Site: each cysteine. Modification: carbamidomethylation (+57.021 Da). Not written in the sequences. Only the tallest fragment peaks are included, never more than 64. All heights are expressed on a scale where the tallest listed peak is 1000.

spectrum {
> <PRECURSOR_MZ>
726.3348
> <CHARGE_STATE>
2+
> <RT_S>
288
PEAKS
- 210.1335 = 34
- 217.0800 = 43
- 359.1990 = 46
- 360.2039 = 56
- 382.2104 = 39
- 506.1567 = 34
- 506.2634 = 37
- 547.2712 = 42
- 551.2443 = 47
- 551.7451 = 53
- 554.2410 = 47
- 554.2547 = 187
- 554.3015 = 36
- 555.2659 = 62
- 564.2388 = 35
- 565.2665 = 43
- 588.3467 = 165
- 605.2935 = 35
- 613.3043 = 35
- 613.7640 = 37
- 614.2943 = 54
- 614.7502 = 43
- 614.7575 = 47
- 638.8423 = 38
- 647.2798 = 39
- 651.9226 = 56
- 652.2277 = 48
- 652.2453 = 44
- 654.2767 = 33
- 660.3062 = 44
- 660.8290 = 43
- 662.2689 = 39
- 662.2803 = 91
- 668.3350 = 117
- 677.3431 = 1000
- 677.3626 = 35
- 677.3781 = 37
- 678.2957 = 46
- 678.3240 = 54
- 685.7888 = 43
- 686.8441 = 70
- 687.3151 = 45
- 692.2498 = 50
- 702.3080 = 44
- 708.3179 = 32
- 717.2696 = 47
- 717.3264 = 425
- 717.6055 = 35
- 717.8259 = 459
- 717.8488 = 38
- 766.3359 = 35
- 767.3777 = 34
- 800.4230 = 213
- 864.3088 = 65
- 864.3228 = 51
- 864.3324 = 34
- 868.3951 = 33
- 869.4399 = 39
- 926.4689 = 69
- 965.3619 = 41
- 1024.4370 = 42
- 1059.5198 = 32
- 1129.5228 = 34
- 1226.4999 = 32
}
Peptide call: KPSDGS[+79.9663]PDTKPSR
How sure: 95%
Competing matches: none in contention
Mods: phosphorylation on S6; Chemical formula: C56H95N18O25P; Theoretical neutral mass: 1450.6453 Da; Mass error: +6.7 ppm; Matched intensity: 61%; Source protein: Proline-rich protein PRCC (PRCC, Q92733); Protein positions: 207-219; Precursor neutral mass: 1450.655 Da
Ion assignments: 359.1990 [y3+], 588.3467 [y5+], 800.4230 [y7+], 1024.4370 [y9+], 1226.4999 [y11+], 613.7640 [y11++], 662.2803 [y12++], 652.2277 [b6+], 864.3088 [b8+], 965.3619 [b9+], 869.4399 [y8-H3PO4+], 926.4689 [y9-H3PO4+], 613.3043 [y12-H3PO4++], 554.2547 [b6-H3PO4+], 766.3359 [b8-H3PO4+], 677.3431 [p-H3PO4++], 717.3264 [p-H2O++], 717.8259 [p-NH3++], 217.0800 [DT internal]

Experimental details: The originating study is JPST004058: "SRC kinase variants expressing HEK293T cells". The sample is from Homo sapiens. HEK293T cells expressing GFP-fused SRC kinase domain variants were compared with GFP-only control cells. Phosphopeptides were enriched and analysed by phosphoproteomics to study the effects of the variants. Sample details: strain: HEK293T; material: cell lysate; extract: TiO2 phosphopeptide enrichment. Proteins were cut into peptides with trypsin.